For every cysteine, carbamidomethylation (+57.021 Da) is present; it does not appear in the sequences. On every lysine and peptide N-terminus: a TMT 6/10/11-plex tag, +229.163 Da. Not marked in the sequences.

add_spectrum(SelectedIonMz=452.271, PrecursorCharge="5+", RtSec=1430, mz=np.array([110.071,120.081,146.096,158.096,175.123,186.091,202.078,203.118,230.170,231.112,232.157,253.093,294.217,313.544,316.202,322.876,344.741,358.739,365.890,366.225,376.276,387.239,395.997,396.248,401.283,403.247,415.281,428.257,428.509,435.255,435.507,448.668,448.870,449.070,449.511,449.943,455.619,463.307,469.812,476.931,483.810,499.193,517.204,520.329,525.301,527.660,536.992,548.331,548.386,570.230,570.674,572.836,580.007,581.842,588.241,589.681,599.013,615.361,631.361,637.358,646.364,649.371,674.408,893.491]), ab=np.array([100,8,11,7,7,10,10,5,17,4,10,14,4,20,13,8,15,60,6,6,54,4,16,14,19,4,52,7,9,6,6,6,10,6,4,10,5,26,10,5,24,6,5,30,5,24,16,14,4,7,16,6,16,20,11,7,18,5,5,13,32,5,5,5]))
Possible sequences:
* KELHEIRPFEGSK (confidence 0.99)
Formula: C94[13C]12H172N23[15N]3O27
Calculated monoisotopic mass: 2256.3199 Da
Intensity explained: 66%
Bonds covered: 11 of 12
Order taken from the database: P8-F9
Marked peaks: imm. H 110.071, b2++ 358.739, y1 376.276, b3++ 415.281, y9++ 646.364, y3 520.329, y2 463.307, b4++ 483.810, y8++ 581.842, b11+++ 599.013, whole tag 230.170, b9+++ 536.992, b10+++ 580.007, b5++ 548.331, y9-H2O++ 637.358, parent-NH3^5 448.870, y2++ 232.157, imm. F 120.081, b4+++ 322.876, parent-H2O^5 448.668, b5+++ M+1 366.225, parent-NH3^5 M+1 449.070, b5+++ 365.890, y8-H2O++ 572.836, y10+++ 476.931, y6 893.491, y7++ 525.301, b7-NH3++ 674.408, y4-H2O 631.361, b7+++ 455.619, y4 649.371, b1++ 294.217

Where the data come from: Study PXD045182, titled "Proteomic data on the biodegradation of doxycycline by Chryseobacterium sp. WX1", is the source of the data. Origin (species): Chryseobacterium sp. P567. The sample: strain: WX1; material: cells; time: 24 h; medium: doxycycline degradation medium. Peptides were generated by digestion with trypsin. Instrument used: Orbitrap Exploris 480. Fragmentation used: HCD.